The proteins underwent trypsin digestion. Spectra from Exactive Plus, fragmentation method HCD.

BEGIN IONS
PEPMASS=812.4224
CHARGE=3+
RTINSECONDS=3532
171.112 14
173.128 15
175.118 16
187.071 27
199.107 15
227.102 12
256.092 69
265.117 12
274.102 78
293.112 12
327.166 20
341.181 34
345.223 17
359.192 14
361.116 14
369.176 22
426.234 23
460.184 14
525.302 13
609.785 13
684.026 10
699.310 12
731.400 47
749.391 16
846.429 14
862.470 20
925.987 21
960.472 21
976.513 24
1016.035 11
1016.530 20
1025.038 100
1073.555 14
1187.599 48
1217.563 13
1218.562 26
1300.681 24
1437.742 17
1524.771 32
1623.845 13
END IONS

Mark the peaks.
1025.038  y20 2+
274.102  b3
256.092  b3-H2O
1187.599  y11
731.400  y7
1524.771  y14
187.071  b2
976.513  y19 2+
1300.681  y12
426.234  internal PTGAV
369.176  b4-H2O
925.987  y18 2+
960.472  y9
327.166  internal PTGA
1016.530  y20-NH3 2+
1437.742  y13
345.223  y3
175.118  y1
199.107  internal PT
1073.555  y10
846.429  y8
171.112  internal AV
1623.845  y15
525.302  internal PTGAVV
1016.035  y20-H2O 2+

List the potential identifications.
ADSLPTGAVVSHINLNDGTVEGLR, 99%

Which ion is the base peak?
Identity of m/z 1025.038: y20 2+ - the last 20 residues (PTGAVVSHINLNDGTVEGLR), charge 2+.

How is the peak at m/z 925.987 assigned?
m/z 925.987 is identified as y18 2+, representing the last 18 residues (GAVVSHINLNDGTVEGLR), charge 2+.